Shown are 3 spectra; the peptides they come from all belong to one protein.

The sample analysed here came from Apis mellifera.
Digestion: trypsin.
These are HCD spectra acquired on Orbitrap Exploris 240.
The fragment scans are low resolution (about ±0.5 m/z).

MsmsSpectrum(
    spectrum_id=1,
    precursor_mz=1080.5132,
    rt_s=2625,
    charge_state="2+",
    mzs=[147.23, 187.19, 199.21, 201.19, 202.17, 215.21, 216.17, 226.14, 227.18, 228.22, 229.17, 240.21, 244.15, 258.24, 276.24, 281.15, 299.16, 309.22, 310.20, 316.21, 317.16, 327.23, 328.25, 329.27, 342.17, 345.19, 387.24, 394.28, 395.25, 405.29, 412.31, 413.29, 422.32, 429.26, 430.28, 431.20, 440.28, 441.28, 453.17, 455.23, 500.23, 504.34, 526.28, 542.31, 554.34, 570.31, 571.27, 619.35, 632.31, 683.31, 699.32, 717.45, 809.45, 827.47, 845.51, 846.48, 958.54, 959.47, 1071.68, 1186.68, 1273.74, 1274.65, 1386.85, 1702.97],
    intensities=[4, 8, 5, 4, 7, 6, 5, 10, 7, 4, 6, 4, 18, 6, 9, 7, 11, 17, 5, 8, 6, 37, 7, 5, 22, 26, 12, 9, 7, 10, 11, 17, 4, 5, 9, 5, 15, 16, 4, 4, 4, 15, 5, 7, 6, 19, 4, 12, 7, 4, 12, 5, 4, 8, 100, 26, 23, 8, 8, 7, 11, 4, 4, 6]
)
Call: ENTINSDLSDILPEDVEEK (very high)
Ions assigned:
845.51 y_7+
327.23 b_3-H2O+
846.48 y_7+ 13C
345.19 b_3+
958.54 y_8+
244.15 b_2+
441.28 b_4-NH3+
440.28 b_4-H2O+
504.34 y_4+
387.24 y_3-H2O+
619.35 y_5+
1273.74 y_11+
226.14 b_2-H2O+
405.29 y_3+
430.28 a_4+
276.24 y_2+
959.47 y_8+ 13C
827.47 y_7-H2O+
1186.68 y_10+
554.34 b_5-H2O+
258.24 y_2-H2O+
1702.97 y_15+
1386.85 y_12+
1274.65 y_11+ 13C
147.23 y_1+

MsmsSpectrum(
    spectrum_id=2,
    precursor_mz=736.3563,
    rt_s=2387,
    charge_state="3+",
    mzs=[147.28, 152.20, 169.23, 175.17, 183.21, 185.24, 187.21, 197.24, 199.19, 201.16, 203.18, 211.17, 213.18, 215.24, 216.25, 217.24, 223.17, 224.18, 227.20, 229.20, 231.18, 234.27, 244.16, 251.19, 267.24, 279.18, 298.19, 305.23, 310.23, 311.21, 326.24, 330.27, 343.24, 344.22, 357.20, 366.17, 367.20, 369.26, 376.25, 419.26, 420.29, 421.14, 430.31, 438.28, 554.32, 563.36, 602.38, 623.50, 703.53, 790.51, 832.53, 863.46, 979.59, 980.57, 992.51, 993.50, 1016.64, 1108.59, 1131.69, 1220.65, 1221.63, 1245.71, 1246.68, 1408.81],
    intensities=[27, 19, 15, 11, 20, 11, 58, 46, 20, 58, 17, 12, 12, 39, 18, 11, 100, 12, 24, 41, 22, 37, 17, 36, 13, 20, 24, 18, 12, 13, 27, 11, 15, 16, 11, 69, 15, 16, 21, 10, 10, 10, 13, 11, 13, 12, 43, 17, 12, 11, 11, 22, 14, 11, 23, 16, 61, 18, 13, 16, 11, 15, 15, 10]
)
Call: LTEVENLYHEFETPEAASK (very high)
Ions assigned:
187.21 a_2+
197.24 b_2-H2O+
602.38 y_6+
215.24 b_2+
234.27 y_2+
326.24 b_3-H2O+
147.28 y_1+
376.25 y_4+
305.23 y_3+
1108.59 y_10+
623.50 y_11++
344.22 b_3+
1245.71 y_11+
979.59 y_9+
554.32 b_5-H2O+
703.53 y_7+
832.53 y_8+
1408.81 y_12+

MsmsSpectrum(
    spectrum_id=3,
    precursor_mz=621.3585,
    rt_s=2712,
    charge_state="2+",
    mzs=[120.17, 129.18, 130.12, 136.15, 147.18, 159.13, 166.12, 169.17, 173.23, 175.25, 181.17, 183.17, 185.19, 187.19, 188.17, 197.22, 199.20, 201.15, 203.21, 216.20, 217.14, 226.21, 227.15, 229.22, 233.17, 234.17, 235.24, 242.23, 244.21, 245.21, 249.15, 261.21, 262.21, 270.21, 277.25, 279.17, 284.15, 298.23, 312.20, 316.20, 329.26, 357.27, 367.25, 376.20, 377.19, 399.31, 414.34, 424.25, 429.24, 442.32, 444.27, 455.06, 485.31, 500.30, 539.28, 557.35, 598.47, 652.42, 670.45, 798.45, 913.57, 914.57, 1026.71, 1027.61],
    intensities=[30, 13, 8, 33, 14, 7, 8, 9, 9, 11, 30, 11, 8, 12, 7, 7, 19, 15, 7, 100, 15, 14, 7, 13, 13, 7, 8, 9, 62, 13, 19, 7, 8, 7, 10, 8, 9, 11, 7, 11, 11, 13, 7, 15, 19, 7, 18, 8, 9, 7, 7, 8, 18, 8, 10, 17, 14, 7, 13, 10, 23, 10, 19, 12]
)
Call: SQIDSLLAGLPK (very high)
Ions assigned:
216.20 b_2+
244.21 y_2+
913.57 y_9+
1026.71 y_10+
199.20 b_2-NH3+
414.34 y_4+
485.31 y_5+
226.21 y_2-H2O+
598.47 y_6+
147.18 y_1+
357.27 y_3+
129.18 y_1-H2O+
1027.61 y_10+ 13C
329.26 b_3+
914.57 y_9+ 13C
798.45 y_8+
444.27 b_4+
312.20 b_3-NH3+

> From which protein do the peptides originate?
Nucleolar protein 58 (413935, A0A7M7GVE0).

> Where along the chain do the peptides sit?
LTEVENLYHEFETPEAASK (22-40), SQIDSLLAGLPK (121-132), ENTINSDLSDILPEDVEEK (215-233).

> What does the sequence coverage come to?
50 of 578 residues (9%).